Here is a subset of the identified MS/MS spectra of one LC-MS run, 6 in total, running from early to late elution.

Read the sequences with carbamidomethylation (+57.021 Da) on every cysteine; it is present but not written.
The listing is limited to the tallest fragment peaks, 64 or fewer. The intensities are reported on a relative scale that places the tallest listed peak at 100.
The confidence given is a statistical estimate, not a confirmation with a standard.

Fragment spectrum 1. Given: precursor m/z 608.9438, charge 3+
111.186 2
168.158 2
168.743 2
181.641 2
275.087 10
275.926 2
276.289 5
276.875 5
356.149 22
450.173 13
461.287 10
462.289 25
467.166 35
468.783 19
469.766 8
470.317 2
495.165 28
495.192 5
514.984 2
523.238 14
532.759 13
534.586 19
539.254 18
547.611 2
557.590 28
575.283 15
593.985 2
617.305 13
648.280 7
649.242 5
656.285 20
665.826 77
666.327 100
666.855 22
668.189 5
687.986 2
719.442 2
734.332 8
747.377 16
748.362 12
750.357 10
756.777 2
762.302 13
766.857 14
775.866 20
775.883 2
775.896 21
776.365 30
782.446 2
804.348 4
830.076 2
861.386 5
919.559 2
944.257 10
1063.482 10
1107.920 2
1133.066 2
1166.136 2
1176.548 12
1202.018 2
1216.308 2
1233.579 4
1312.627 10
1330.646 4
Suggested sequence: NCGYPGISPEECASRK
P(correct): 0.90
Lower-ranked matches: nothing close
Fragment ions:
111.186 2 [n/a]
168.158 2 [n/a]
168.743 2 [n/a]
181.641 2 [n/a]
275.087 10 [n/a]
275.926 2 [n/a]
276.289 5 [n/a]
276.875 5 [n/a]
356.149 22 [n/a]
450.173 13 [n/a]
461.287 10 [y4]
462.289 25 [n/a]
467.166 35 [n/a]
468.783 19 [n/a]
469.766 8 [n/a]
470.317 2 [n/a]
495.165 28 [b4]
495.192 5 [n/a]
514.984 2 [n/a]
523.238 14 [y9-H2O++]
532.759 13 [n/a]
534.586 19 [n/a]
539.254 18 [n/a]
547.611 2 [n/a]
557.590 28 [n/a]
575.283 15 [n/a]
593.985 2 [n/a]
617.305 13 [y11++]
648.280 7 [n/a]
649.242 5 [b6]
656.285 20 [n/a]
665.826 77 [y12++]
666.327 100 [y12++ 13C]
666.855 22 [n/a]
668.189 5 [n/a]
687.986 2 [n/a]
719.442 2 [n/a]
734.332 8 [n/a]
747.377 16 [n/a]
748.362 12 [n/a]
750.357 10 [y6]
756.777 2 [n/a]
762.302 13 [n/a]
766.857 14 [y14-H2O++]
775.866 20 [y14++]
775.883 2 [n/a]
775.896 21 [n/a]
776.365 30 [y14++ 13C]
782.446 2 [n/a]
804.348 4 [n/a]
830.076 2 [n/a]
861.386 5 [y7-H2O]
919.559 2 [n/a]
944.257 10 [n/a]
1063.482 10 [y9]
1107.920 2 [n/a]
1133.066 2 [n/a]
1166.136 2 [n/a]
1176.548 12 [n/a]
1202.018 2 [n/a]
1216.308 2 [n/a]
1233.579 4 [y11]
1312.627 10 [y12-H2O]
1330.646 4 [y12]

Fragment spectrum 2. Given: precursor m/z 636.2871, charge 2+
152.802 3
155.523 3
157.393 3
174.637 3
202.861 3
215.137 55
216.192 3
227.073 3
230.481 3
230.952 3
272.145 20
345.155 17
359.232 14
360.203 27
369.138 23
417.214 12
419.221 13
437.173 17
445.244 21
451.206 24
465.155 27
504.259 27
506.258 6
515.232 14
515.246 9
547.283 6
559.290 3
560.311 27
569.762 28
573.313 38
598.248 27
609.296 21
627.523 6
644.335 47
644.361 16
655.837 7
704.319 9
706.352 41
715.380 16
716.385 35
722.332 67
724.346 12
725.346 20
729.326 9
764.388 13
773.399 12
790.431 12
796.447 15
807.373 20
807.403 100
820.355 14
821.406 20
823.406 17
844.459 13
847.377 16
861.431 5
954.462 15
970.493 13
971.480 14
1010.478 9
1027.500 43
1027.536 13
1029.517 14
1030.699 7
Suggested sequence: DDSFLKEM(+15.99)DR
P(correct): 0.85
Lower-ranked matches: nothing close
Fragment ions:
152.802 3 [n/a]
155.523 3 [n/a]
157.393 3 [n/a]
174.637 3 [n/a]
202.861 3 [n/a]
215.137 55 [n/a]
216.192 3 [n/a]
227.073 3 [n/a]
230.481 3 [n/a]
230.952 3 [n/a]
272.145 20 [n/a]
345.155 17 [b6-NH3++]
359.232 14 [n/a]
360.203 27 [n/a]
369.138 23 [n/a]
417.214 12 [n/a]
419.221 13 [n/a]
437.173 17 [y3]
445.244 21 [n/a]
451.206 24 [n/a]
465.155 27 [b4]
504.259 27 [n/a]
506.258 6 [n/a]
515.232 14 [n/a]
515.246 9 [n/a]
547.283 6 [n/a]
559.290 3 [n/a]
560.311 27 [n/a]
569.762 28 [y9-H2O++]
573.313 38 [n/a]
598.248 27 [n/a]
609.296 21 [n/a]
627.523 6 [n/a]
644.335 47 [n/a]
644.361 16 [n/a]
655.837 7 [n/a]
704.319 9 [n/a]
706.352 41 [b6]
715.380 16 [n/a]
716.385 35 [n/a]
722.332 67 [n/a]
724.346 12 [n/a]
725.346 20 [n/a]
729.326 9 [n/a]
764.388 13 [n/a]
773.399 12 [n/a]
790.431 12 [n/a]
796.447 15 [n/a]
807.373 20 [n/a]
807.403 100 [y6]
820.355 14 [n/a]
821.406 20 [n/a]
823.406 17 [n/a]
844.459 13 [n/a]
847.377 16 [n/a]
861.431 5 [n/a]
954.462 15 [y7]
970.493 13 [n/a]
971.480 14 [n/a]
1010.478 9 [n/a]
1027.500 43 [n/a]
1027.536 13 [n/a]
1029.517 14 [n/a]
1030.699 7 [n/a]

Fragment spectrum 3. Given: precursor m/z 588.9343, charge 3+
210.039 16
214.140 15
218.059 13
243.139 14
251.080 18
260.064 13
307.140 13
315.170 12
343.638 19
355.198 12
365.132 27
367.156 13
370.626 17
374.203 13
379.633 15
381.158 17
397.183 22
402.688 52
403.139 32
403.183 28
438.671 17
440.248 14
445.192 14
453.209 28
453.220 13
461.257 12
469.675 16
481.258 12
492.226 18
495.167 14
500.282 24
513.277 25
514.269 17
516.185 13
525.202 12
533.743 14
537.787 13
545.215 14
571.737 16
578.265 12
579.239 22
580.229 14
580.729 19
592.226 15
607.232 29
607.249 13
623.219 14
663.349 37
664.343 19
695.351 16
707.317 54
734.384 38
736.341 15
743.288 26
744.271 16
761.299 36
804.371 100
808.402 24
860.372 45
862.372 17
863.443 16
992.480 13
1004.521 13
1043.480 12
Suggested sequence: QNCGFPGVTPSQCANK
P(correct): 0.90
Lower-ranked matches: nothing close
Fragment ions:
210.039 16 [n/a]
214.140 15 [n/a]
218.059 13 [n/a]
243.139 14 [n/a]
251.080 18 [n/a]
260.064 13 [n/a]
307.140 13 [n/a]
315.170 12 [y3-NH3]
343.638 19 [n/a]
355.198 12 [internal-PGVT]
365.132 27 [n/a]
367.156 13 [n/a]
370.626 17 [n/a]
374.203 13 [n/a]
379.633 15 [n/a]
381.158 17 [n/a]
397.183 22 [n/a]
402.688 52 [y7++]
403.139 32 [b3]
403.183 28 [n/a]
438.671 17 [n/a]
440.248 14 [n/a]
445.192 14 [n/a]
453.209 28 [y8++]
453.220 13 [n/a]
461.257 12 [n/a]
469.675 16 [n/a]
481.258 12 [n/a]
492.226 18 [y4]
495.167 14 [n/a]
500.282 24 [n/a]
513.277 25 [n/a]
514.269 17 [n/a]
516.185 13 [n/a]
525.202 12 [n/a]
533.743 14 [n/a]
537.787 13 [n/a]
545.215 14 [n/a]
571.737 16 [n/a]
578.265 12 [n/a]
579.239 22 [a5]
580.229 14 [n/a]
580.729 19 [n/a]
592.226 15 [n/a]
607.232 29 [b5]
607.249 13 [n/a]
623.219 14 [n/a]
663.349 37 [n/a]
664.343 19 [n/a]
695.351 16 [n/a]
707.317 54 [y6]
734.384 38 [n/a]
736.341 15 [n/a]
743.288 26 [b7-H2O]
744.271 16 [b7-NH3]
761.299 36 [b7]
804.371 100 [y7]
808.402 24 [n/a]
860.372 45 [b8]
862.372 17 [n/a]
863.443 16 [n/a]
992.480 13 [n/a]
1004.521 13 [n/a]
1043.480 12 [n/a]

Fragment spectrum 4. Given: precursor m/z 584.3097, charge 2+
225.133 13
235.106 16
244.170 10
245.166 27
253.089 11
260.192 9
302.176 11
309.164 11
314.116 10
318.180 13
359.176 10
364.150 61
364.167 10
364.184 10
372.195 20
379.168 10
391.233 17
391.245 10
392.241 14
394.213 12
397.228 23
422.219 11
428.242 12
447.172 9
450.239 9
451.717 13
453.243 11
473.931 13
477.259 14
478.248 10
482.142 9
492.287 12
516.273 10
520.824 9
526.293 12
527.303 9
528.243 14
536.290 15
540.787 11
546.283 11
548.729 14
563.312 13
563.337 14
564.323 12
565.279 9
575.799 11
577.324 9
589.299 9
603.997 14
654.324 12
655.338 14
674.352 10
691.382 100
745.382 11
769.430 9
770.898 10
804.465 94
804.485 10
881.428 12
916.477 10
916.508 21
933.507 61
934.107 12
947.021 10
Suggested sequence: SFEIQATFPK
P(correct): 0.99
Lower-ranked matches: nothing close
Fragment ions:
225.133 13 [n/a]
235.106 16 [b2]
244.170 10 [y2]
245.166 27 [n/a]
253.089 11 [n/a]
260.192 9 [n/a]
302.176 11 [n/a]
309.164 11 [n/a]
314.116 10 [n/a]
318.180 13 [n/a]
359.176 10 [n/a]
364.150 61 [b3]
364.167 10 [n/a]
364.184 10 [n/a]
372.195 20 [n/a]
379.168 10 [n/a]
391.233 17 [y3]
391.245 10 [n/a]
392.241 14 [n/a]
394.213 12 [n/a]
397.228 23 [n/a]
422.219 11 [n/a]
428.242 12 [n/a]
447.172 9 [n/a]
450.239 9 [n/a]
451.717 13 [n/a]
453.243 11 [n/a]
473.931 13 [n/a]
477.259 14 [n/a]
478.248 10 [n/a]
482.142 9 [n/a]
492.287 12 [y4]
516.273 10 [n/a]
520.824 9 [n/a]
526.293 12 [n/a]
527.303 9 [n/a]
528.243 14 [n/a]
536.290 15 [n/a]
540.787 11 [y9++]
546.283 11 [y5-NH3]
548.729 14 [n/a]
563.312 13 [y5]
563.337 14 [n/a]
564.323 12 [n/a]
565.279 9 [n/a]
575.799 11 [precursor-NH3++]
577.324 9 [n/a]
589.299 9 [n/a]
603.997 14 [n/a]
654.324 12 [n/a]
655.338 14 [n/a]
674.352 10 [y6-NH3]
691.382 100 [y6]
745.382 11 [n/a]
769.430 9 [n/a]
770.898 10 [n/a]
804.465 94 [y7]
804.485 10 [n/a]
881.428 12 [n/a]
916.477 10 [y8-NH3]
916.508 21 [n/a]
933.507 61 [y8]
934.107 12 [n/a]
947.021 10 [n/a]

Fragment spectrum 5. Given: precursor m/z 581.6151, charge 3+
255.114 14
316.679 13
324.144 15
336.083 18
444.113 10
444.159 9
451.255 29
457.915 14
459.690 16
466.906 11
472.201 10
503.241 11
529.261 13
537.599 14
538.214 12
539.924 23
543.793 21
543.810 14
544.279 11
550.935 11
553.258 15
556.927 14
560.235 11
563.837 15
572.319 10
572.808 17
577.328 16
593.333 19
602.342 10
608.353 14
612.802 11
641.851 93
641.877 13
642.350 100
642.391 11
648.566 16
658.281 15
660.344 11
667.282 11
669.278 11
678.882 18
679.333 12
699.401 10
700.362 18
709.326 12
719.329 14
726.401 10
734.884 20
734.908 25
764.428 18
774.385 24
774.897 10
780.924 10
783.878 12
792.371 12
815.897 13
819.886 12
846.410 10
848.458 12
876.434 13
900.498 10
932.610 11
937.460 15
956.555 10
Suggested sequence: NCADPVWHEQVIFK
P(correct): 0.90
Lower-ranked matches: nothing close
Fragment ions:
255.114 14 [n/a]
316.679 13 [n/a]
324.144 15 [n/a]
336.083 18 [n/a]
444.113 10 [b4-NH3]
444.159 9 [n/a]
451.255 29 [n/a]
457.915 14 [n/a]
459.690 16 [n/a]
466.906 11 [n/a]
472.201 10 [n/a]
503.241 11 [n/a]
529.261 13 [n/a]
537.599 14 [n/a]
538.214 12 [n/a]
539.924 23 [n/a]
543.793 21 [y8++]
543.810 14 [n/a]
544.279 11 [n/a]
550.935 11 [n/a]
553.258 15 [n/a]
556.927 14 [n/a]
560.235 11 [n/a]
563.837 15 [n/a]
572.319 10 [n/a]
572.808 17 [n/a]
577.328 16 [n/a]
593.333 19 [y9++]
602.342 10 [n/a]
608.353 14 [n/a]
612.802 11 [n/a]
641.851 93 [y10++]
641.877 13 [n/a]
642.350 100 [y10++ 13C]
642.391 11 [n/a]
648.566 16 [n/a]
658.281 15 [n/a]
660.344 11 [n/a]
667.282 11 [n/a]
669.278 11 [n/a]
678.882 18 [n/a]
679.333 12 [n/a]
699.401 10 [n/a]
700.362 18 [n/a]
709.326 12 [n/a]
719.329 14 [n/a]
726.401 10 [n/a]
734.884 20 [y12++]
734.908 25 [n/a]
764.428 18 [n/a]
774.385 24 [n/a]
774.897 10 [n/a]
780.924 10 [n/a]
783.878 12 [n/a]
792.371 12 [n/a]
815.897 13 [n/a]
819.886 12 [n/a]
846.410 10 [n/a]
848.458 12 [n/a]
876.434 13 [n/a]
900.498 10 [y7]
932.610 11 [n/a]
937.460 15 [n/a]
956.555 10 [n/a]

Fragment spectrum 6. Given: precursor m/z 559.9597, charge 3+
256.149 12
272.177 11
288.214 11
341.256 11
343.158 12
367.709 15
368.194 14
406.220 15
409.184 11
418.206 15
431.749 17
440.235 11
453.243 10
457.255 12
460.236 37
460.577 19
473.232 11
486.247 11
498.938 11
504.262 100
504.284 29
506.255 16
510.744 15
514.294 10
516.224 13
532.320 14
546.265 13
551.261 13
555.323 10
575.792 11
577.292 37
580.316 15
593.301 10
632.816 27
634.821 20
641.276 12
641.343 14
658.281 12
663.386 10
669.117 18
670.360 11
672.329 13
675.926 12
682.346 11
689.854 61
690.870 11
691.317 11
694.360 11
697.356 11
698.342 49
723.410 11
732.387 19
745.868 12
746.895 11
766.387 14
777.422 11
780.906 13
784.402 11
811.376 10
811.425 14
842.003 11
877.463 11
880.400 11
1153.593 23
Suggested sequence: WLPQNDLLGHPMTR
P(correct): 0.90
Lower-ranked matches: nothing close
Fragment ions:
256.149 12 [n/a]
272.177 11 [a2]
288.214 11 [n/a]
341.256 11 [n/a]
343.158 12 [n/a]
367.709 15 [n/a]
368.194 14 [n/a]
406.220 15 [y7++]
409.184 11 [n/a]
418.206 15 [n/a]
431.749 17 [n/a]
440.235 11 [n/a]
453.243 10 [n/a]
457.255 12 [n/a]
460.236 37 [y12+++]
460.577 19 [n/a]
473.232 11 [n/a]
486.247 11 [y4-H2O]
498.938 11 [n/a]
504.262 100 [y4]
504.284 29 [n/a]
506.255 16 [n/a]
510.744 15 [n/a]
514.294 10 [n/a]
516.224 13 [n/a]
532.320 14 [n/a]
546.265 13 [n/a]
551.261 13 [n/a]
555.323 10 [n/a]
575.792 11 [n/a]
577.292 37 [y10++]
580.316 15 [n/a]
593.301 10 [n/a]
632.816 27 [y11-NH3++]
634.821 20 [n/a]
641.276 12 [n/a]
641.343 14 [n/a]
658.281 12 [n/a]
663.386 10 [n/a]
669.117 18 [n/a]
670.360 11 [n/a]
672.329 13 [n/a]
675.926 12 [n/a]
682.346 11 [n/a]
689.854 61 [y12++]
690.870 11 [n/a]
691.317 11 [n/a]
694.360 11 [n/a]
697.356 11 [n/a]
698.342 49 [y6]
723.410 11 [n/a]
732.387 19 [n/a]
745.868 12 [n/a]
746.895 11 [n/a]
766.387 14 [n/a]
777.422 11 [n/a]
780.906 13 [n/a]
784.402 11 [n/a]
811.376 10 [n/a]
811.425 14 [y7]
842.003 11 [n/a]
877.463 11 [n/a]
880.400 11 [n/a]
1153.593 23 [y10]

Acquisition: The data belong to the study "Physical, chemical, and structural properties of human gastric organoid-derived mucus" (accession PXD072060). The study covers Homo sapiens and Sus scrofa domesticus. Protein cleavage by trypsin. MS used: Bruker Daltonics timsTOF series.